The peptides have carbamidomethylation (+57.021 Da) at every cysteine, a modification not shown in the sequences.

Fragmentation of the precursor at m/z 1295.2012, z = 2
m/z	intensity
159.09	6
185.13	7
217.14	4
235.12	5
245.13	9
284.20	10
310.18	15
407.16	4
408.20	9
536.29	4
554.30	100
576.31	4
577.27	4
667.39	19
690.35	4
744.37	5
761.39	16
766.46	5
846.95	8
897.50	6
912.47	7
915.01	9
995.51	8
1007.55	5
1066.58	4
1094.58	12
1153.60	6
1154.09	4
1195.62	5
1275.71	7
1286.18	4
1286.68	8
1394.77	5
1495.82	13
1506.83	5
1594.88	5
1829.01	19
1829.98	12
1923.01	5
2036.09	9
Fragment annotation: 310.18 is y2 +YK, 554.30 is y4 +PF, 667.39 is y5 +L, 766.46 is y6 +V, 897.50 is y7 +M, 1394.77 is y11, 1495.82 is y12 +T, 1594.88 is y13 +V, 1829.01 is y15 +PH, 915.01 is y15^2, 1007.55 is y17^2 +NA, 1153.60 is y19^2 +YE, 185.13 is b2 +AI, 284.20 is b3 +V, 576.31 is b5 +YE, 690.35 is b6 +N, 761.39 is b7 +A, 995.51 is b9 +PH, 1094.58 is b10 +V, 1195.62 is b11 +T, 846.95 is b15^2, 912.47 is b16^2 +M, 1923.01 is b17 +V, 2036.09 is b18 +L, 536.29 is y4-H2O, 744.37 is b7-NH3, 1066.58 is a10, 1286.68 is precursor-NH3^2, 217.14 is int. PF-CO, 235.12 is int. PH, 245.13 is int. PF, 407.16 is int. YEN, 408.20 is int. PFY, 159.09 is immonium W
Best hit: AIVYENAPHVTTPLWMVLPFYK
How sure: confident, 99%
Other contenders: none in contention
Formula: C126H185N27O30S; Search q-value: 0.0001; Observed mass: 2588.388 Da; Order taken from the database: A1-I2, Y4-E5, P8-H9, T12-W15, P19-F20, Y21-K22

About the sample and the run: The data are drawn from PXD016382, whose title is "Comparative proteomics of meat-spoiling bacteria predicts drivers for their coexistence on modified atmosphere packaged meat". The sample: material: bacterial cells; medium: meat simulation medium; time: exponential growth phase. Digestion was done with trypsin. Fragmentation: HCD; instrument: Q Exactive HF-X.